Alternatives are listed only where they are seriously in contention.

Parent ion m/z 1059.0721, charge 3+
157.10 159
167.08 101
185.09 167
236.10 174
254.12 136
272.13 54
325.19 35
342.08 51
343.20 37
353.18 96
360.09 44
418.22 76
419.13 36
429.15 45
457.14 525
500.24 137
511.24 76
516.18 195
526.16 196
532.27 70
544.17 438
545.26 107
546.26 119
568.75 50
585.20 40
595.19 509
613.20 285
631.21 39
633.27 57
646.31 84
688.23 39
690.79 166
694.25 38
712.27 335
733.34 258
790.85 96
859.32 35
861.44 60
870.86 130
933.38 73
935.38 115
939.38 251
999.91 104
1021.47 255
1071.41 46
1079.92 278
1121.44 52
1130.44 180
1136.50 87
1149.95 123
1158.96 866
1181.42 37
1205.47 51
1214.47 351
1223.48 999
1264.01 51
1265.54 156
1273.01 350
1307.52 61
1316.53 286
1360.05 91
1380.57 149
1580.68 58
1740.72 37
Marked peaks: 418.22: y3 +GRW, 532.27: y4 +N, 646.31: y5 +N, 733.34: y6 +S, 861.44: y7 +K, 1021.47: y8 +C[Carbamidomethyl], 511.24: y8^2, 1136.50: y9 +D, 568.75: y9^2, 1265.54: y10 +E, 633.27: y10^2, 1380.57: y11 +D, 690.79: y11^2, 1580.68: y13 +SI, 790.85: y13^2, 1740.72: y14 +C[Carbamidomethyl], 870.86: y14^2, 935.38: y15^2 +E, 999.91: y16^2 +E, 1079.92: y17^2 +C[Carbamidomethyl], 1130.44: y18^2 +T, 1158.96: y19^2 +G, 1223.48: y20^2 +E, 1273.01: y21^2 +V, 1316.53: y22^2 +S, 1360.05: y23^2 +S, 939.38: y24^3 +P, 360.09: b3 +C[Pyro-carbamidomethyl]TD, 457.14: b4 +P, 544.17: b5 +S, 631.21: b6 +S, 859.32: b8 +VE, 1071.41: y17-NH3^2, 1121.44: y18-H2O^2, 1149.95: y19-H2O^2, 1214.47: y20-H2O^2, 1264.01: y21-H2O^2, 1307.52: y22-H2O^2, 342.08: b3-H2O, 526.16: b5-H2O, 613.20: b6-H2O, 712.27: b7-H2O, 429.15: a4, 516.18: a5, 157.10: int PS-CO, 167.08: int PS-H2O, 185.09: int PS, 254.12: int PSS-H2O, 272.13: int PSS, 419.13: int C[Carbamidomethyl]EE, 500.24: int PSSVE
Shortlist: {"C[Pyro-carbamidomethyl]TDPSSVEGTC[Carbamidomethyl]EEC[Carbamidomethyl]SIDEDC[Carbamidomethyl]KSNNGRW": 0.70}

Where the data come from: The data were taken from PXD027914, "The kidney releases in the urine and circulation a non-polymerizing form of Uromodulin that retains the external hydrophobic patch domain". The sample originates from Homo sapiens. Experimental condition: method: Orbitrap Fusion Lumos, chymotrypsin digest, EThcD. The enzyme used for digestion was chymotrypsin. For these spectra the fragmentation method was HCD.